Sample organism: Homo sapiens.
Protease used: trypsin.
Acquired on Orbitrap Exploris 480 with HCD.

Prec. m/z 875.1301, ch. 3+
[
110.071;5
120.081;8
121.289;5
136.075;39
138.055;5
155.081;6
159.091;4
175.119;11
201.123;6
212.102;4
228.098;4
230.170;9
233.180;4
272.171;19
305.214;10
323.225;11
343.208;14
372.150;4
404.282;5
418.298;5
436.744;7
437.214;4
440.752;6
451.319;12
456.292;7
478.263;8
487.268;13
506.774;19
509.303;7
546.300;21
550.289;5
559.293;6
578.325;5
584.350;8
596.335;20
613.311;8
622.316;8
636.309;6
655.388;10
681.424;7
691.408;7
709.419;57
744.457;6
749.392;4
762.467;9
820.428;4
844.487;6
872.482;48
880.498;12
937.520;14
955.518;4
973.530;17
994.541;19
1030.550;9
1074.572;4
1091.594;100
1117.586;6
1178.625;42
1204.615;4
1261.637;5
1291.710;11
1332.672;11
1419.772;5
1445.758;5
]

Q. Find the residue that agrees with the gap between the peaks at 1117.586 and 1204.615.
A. Between the peaks lies a gap of 87.029, matching serine (S), for which the residue mass is 87.032.

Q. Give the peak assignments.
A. Imm-F at 120.081 | Imm-Y at 136.075 | internal PG at 155.081 | y_1 at 175.119 | internal SL at 201.123 | internal PGG at 212.102 | y_2 at 272.171 | intact tag at 305.214 | y_3 at 343.208 | internal PGGPQ at 437.214 | y_8^2+ at 440.752 | y_4 at 456.292 | b_2 at 509.303 | y_11^2+ at 546.300 | b_3-H2O at 578.325 | y_5 at 584.350 | b_3 at 596.335 | y_6 at 655.388 | a_4 at 681.424 | b_4-H2O at 691.408 | b_4 at 709.419 | a_5 at 844.487 | b_5 at 872.482 | y_8 at 880.498 | y_9 at 937.520 | b_6-H2O at 955.518 | b_6 at 973.530 | y_10 at 994.541 | b_7 at 1030.550 | y_11-NH3 at 1074.572 | y_11 at 1091.594 | b_8 at 1117.586 | y_12 at 1178.625 | b_9 at 1204.615 | b_10 at 1261.637 | y_13 at 1291.710 | b_11 at 1332.672 | y_15 at 1419.772 | b_12 at 1445.758

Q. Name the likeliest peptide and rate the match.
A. [TMTpro]-GFSLYTGSSGALSPGGPQAQIAPR 0.99

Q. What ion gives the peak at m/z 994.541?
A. You are looking at y_10 at m/z 994.541, which corresponds to the last 10 residues (GGPQAQIAPR), charge 1+.

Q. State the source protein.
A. EMILIN-1 (EMILIN1, Q9Y6C2), residues 28 to 51.

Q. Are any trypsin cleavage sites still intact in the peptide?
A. No site was missed.